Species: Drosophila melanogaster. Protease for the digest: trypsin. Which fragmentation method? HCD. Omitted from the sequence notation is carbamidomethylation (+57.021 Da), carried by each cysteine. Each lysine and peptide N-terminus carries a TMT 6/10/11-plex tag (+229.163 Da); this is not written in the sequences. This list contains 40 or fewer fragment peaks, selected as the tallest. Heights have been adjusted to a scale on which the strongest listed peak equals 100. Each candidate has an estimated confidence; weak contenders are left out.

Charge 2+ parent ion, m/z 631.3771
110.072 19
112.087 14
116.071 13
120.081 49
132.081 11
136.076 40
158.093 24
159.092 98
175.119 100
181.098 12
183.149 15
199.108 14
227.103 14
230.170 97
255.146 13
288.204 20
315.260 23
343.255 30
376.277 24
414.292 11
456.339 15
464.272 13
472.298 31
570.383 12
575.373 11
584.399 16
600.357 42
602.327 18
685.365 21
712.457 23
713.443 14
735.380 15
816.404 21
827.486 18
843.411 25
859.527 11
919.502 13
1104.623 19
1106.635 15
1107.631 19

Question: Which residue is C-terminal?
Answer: The residue is arginine (R).

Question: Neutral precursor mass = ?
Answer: 1260.740 Da, i.e. (m/z − 1.00728) × 2.

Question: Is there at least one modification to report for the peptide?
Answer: No, there is none to report.

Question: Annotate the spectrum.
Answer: immonium R-NH3 112.09, immonium F 120.08, y1-NH3 158.09, y1 175.12, tag ion 230.17, a1 315.26, b1 343.26, b2 456.34, b3 584.40, b4 712.46, b5 859.53, y7 919.50

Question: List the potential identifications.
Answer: LLQQFVER
P(correct): 98%
Other candidates: none close

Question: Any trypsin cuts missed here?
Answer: There are none.

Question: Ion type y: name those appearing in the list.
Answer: y1 and y7.